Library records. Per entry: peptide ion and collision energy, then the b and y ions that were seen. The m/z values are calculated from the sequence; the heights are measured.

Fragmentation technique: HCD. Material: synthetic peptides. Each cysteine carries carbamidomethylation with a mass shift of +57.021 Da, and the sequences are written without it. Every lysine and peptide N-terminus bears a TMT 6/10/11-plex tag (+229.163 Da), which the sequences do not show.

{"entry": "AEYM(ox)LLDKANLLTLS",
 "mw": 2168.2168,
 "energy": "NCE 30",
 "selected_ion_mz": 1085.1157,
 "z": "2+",
 "mz_array": [219.134, 301.207, 430.250, 593.313, 719.904, 740.349, 755.423, 812.444, 853.433, 868.987, 925.529, 966.517, 976.052, 1032.594, 1081.544, 1088.688, 1203.715, 1316.799, 1429.883],
 "intensity_array": [2, 15, 26, 16, 12, 9, 14, 43, 8, 80, 100, 9, 83, 49, 24, 31, 7, 4, 4],
 "label": ["y2", "b1", "b2", "b3", "b8++", "b4", "b9++", "b10++", "b5", "b11++", "b12++", "b6", "b13++", "b14++", "b7", "y8", "y9", "y10", "y11"]}

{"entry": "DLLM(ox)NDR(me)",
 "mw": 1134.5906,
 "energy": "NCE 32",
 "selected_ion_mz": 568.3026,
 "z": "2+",
 "mz_array": [189.135, 304.162, 345.197, 418.204, 458.281, 571.365, 678.324, 718.401, 791.408, 832.444, 947.471],
 "intensity_array": [100, 3, 28, 4, 19, 32, 3, 6, 8, 3, 24],
 "label": ["y1", "y2", "b1", "y3", "b2", "b3", "y5", "b4", "y6", "b5", "b6"]}

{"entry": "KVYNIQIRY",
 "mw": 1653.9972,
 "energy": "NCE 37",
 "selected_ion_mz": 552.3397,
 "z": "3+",
 "mz_array": [182.081, 294.218, 338.182, 343.752, 425.284, 451.266, 482.305, 538.847, 579.325, 587.428, 602.876, 659.418, 692.409, 806.452, 963.603, 969.515, 1068.584, 1076.687],
 "intensity_array": [5, 32, 6, 20, 26, 6, 100, 46, 14, 6, 79, 20, 17, 33, 11, 30, 26, 5],
 "label": ["y1", "b1++", "y2", "b2++", "b3++", "y3", "b4++", "b5++", "y4", "b1", "b6++", "b7++", "y5", "y6", "b4", "y7", "y8", "b5"]}

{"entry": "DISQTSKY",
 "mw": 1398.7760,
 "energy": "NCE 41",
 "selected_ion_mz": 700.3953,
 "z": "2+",
 "mz_array": [182.081, 345.197, 458.281, 539.339, 545.313, 609.858, 626.371, 673.372, 727.419, 774.419, 855.477, 861.452, 942.509, 1055.593],
 "intensity_array": [1, 100, 27, 17, 29, 7, 24, 30, 26, 16, 8, 10, 25, 13],
 "label": ["y1", "b1", "b2", "y2", "b3", "b7++", "y3", "b4", "y4", "b5", "y5", "b6", "y6", "y7"]}

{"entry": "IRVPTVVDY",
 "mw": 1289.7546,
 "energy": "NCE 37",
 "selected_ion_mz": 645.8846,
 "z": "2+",
 "mz_array": [182.081, 297.108, 343.254, 348.242, 396.177, 398.766, 448.300, 497.834, 499.355, 555.348, 598.424, 693.345, 796.524, 895.593, 948.515, 994.661, 1109.688],
 "intensity_array": [13, 16, 2, 2, 1, 23, 30, 28, 8, 100, 4, 3, 13, 26, 3, 7, 9],
 "label": ["y1", "y2", "b1", "b4++", "y3", "b5++", "b6++", "b7++", "b2", "b8++", "b3", "y6", "b5", "b6", "y8", "b7", "b8"]}

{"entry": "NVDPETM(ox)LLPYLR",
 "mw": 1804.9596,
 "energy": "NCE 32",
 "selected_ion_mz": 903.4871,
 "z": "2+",
 "mz_array": [175.119, 344.213, 443.282, 548.319, 558.308, 661.403, 784.404, 885.452, 1145.571, 1248.666, 1258.655],
 "intensity_array": [10, 14, 12, 10, 100, 2, 5, 2, 2, 19, 5],
 "label": ["y1", "b1", "b2", "y4", "b3", "y5", "b5", "b6", "b8", "y10", "b9"]}

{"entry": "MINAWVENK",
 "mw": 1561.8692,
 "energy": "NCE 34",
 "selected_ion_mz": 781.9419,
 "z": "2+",
 "mz_array": [361.211, 376.276, 474.295, 490.319, 588.338, 619.361, 659.375, 718.430, 845.454, 904.509, 944.523, 975.546, 1073.565, 1089.589, 1202.673],
 "intensity_array": [100, 38, 54, 54, 46, 54, 46, 38, 31, 23, 15, 15, 15, 23, 15],
 "label": ["b1", "y1", "b2", "y2", "b3", "y3", "b4", "y4", "b5", "y5", "b6", "y6", "b7", "y7", "y8"]}

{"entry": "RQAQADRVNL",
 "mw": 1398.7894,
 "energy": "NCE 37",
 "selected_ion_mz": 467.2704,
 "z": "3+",
 "mz_array": [132.102, 193.639, 246.145, 257.669, 293.187, 357.216, 386.271, 392.735, 450.248, 501.314, 514.330, 528.299, 577.833, 585.367, 616.341, 634.855, 687.378, 815.437, 886.474, 899.490, 1014.533],
 "intensity_array": [11, 18, 8, 10, 9, 24, 23, 16, 100, 22, 1, 5, 6, 9, 18, 3, 39, 14, 10, 4, 5],
 "label": ["y1", "b1++", "y2", "b2++", "b3++", "b4++", "b1", "b5++", "b6++", "y4", "b2", "b7++", "b8++", "b3", "y5", "b9++", "y6", "y7", "y8", "b6", "y9"]}

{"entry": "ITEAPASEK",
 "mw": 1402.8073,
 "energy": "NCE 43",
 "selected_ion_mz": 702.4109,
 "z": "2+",
 "mz_array": [343.254, 376.276, 380.724, 444.302, 505.318, 531.287, 573.345, 592.350, 644.382, 663.387, 741.434, 760.440, 812.472, 831.477, 899.504, 960.520, 1028.546, 1061.568],
 "intensity_array": [63, 53, 1, 37, 17, 3, 100, 33, 46, 10, 5, 76, 7, 24, 4, 6, 4, 16],
 "label": ["b1", "y1", "y5++", "b2", "y2", "y8++", "b3", "y3", "b4", "y4", "b5", "y5", "b6", "y6", "b7", "y7", "b8", "y8"]}

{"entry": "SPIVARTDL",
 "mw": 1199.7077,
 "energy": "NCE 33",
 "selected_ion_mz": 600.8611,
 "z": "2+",
 "mz_array": [132.102, 247.129, 317.202, 348.177, 427.276, 442.764, 477.800, 504.278, 527.339, 535.314, 575.315, 626.407, 674.383, 697.445, 787.467, 884.520],
 "intensity_array": [2, 5, 58, 4, 16, 2, 6, 1, 14, 100, 3, 19, 3, 7, 1, 26],
 "label": ["y1", "y2", "b1", "y3", "b6++", "y8++", "b7++", "y4", "b3", "b8++", "y5", "b4", "y6", "b5", "y7", "y8"]}

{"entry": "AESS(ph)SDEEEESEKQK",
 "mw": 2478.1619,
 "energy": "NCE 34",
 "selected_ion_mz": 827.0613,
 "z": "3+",
 "mz_array": [301.207, 376.276, 430.250, 431.300, 495.821, 504.334, 517.282, 539.337, 603.858, 668.380, 732.901, 797.422, 886.339, 898.452, 1077.667],
 "intensity_array": [46, 84, 100, 63, 13, 43, 21, 93, 50, 49, 42, 88, 19, 69, 15],
 "label": ["b1", "y1", "b2", "y3++", "y4++", "y2", "b3", "y5++", "y6++", "y7++", "y8++", "y9++", "b6", "y11++", "y5"]}

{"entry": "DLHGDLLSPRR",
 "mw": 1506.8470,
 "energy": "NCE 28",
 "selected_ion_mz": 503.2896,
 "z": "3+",
 "mz_array": [175.119, 214.640, 258.156, 298.174, 314.698, 326.684, 331.220, 345.197, 371.240, 384.198, 428.273, 440.740, 457.264, 458.281, 497.282, 515.305, 525.794, 540.798, 582.336, 595.340, 628.389, 652.362, 667.375, 741.473, 767.389, 856.500, 880.473, 913.521, 993.557],
 "intensity_array": [45, 5, 7, 20, 5, 9, 1, 26, 92, 100, 8, 26, 5, 32, 18, 18, 7, 2, 19, 8, 10, 5, 13, 7, 47, 2, 5, 5, 3],
 "label": ["y1", "y3++", "y4++", "b3++", "y5++", "b4++", "y2", "b1", "y6++", "b5++", "y3", "b6++", "y8++", "b2", "b7++", "y4", "y9++", "b8++", "y10++", "b3", "y5", "b4", "b10++", "y6", "b5", "y7", "b6", "y8", "b7"]}